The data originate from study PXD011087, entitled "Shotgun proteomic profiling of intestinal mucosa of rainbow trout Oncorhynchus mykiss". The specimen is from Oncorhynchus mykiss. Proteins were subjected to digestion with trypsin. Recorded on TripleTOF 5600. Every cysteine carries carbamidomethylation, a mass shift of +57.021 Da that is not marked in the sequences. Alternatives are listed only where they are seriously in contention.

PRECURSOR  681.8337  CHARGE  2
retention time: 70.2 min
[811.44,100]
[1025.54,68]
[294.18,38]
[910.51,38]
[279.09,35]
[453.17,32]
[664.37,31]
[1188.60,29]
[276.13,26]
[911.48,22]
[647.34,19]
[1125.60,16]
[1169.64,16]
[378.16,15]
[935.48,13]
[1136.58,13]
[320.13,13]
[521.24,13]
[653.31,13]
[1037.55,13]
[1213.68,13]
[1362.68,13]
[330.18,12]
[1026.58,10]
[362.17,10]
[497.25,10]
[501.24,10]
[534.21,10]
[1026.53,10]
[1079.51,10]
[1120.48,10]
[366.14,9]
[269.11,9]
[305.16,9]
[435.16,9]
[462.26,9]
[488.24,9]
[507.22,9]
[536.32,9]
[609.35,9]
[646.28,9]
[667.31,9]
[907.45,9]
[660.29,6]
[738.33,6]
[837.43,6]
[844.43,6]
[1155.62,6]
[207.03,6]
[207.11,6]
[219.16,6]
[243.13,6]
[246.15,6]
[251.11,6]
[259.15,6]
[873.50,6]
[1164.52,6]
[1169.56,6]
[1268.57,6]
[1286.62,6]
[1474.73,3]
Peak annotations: 294.18 y2, 664.37 y5, 811.44 y6, 910.51 y7, 1025.54 y8, 1188.60 y9, 453.17 b4, 647.34 y5-17, 435.16 b4-18, 1362.68 parent, 251.11 int SY
Likeliest peptide: SSYDVFQLEFK
P(correct): 0.99
Other contenders: none close
Molecular formula: C64H91N13O20
Matched intensity: 43%
Precursor neutral mass: 1361.653 Da